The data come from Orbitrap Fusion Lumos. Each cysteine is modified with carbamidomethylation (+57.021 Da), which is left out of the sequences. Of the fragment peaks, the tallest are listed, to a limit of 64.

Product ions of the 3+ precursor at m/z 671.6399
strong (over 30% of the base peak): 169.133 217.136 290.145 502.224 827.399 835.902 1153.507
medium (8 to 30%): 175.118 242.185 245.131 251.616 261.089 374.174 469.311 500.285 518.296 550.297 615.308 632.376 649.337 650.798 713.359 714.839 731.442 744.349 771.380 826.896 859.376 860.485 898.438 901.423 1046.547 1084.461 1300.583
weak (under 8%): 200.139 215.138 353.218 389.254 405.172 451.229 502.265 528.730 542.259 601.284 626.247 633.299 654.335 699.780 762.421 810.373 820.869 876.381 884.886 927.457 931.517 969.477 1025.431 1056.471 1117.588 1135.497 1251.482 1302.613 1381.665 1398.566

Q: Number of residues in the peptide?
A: Peptide length = 16 residues.

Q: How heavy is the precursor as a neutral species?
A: That works out to 2011.898 Da: (m/z − 1.00728) × 3.

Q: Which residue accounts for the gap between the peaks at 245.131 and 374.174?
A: The match is glutamate (E): gap 129.043, residue mass 129.043.

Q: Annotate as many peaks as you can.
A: 1153.51 = y10-H3PO4, 217.14 = a2, 502.22 = y4, 290.15 = y2, 835.90 = y14-H3PO4²⁺, 245.13 = b2, 518.30 = int. ELKF, 901.42 = y15-H3PO4²⁺, 771.38 = y13-H3PO4²⁺, 175.12 = y1, 374.17 = b3, 714.84 = y12-H3PO4²⁺, 615.31 = y5, 744.35 = y6, 859.38 = y7, 251.62 = y4²⁺, 261.09 = int. ME, 242.19 = int. LK, 884.89 = y14²⁺, 389.25 = int. LKF, 762.42 = b6, 876.38 = y14-NH3²⁺, 502.27 = int. MELK, 1251.48 = y10, 405.17 = y3, 528.73 = y9-H3PO4²⁺, 626.25 = y10²⁺

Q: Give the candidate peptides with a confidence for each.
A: LMELKFPS(ph)QDEIPDDR
Certainty: 99%

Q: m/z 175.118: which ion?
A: It is y1 at m/z 175.118: the last residue (R), charge 1+.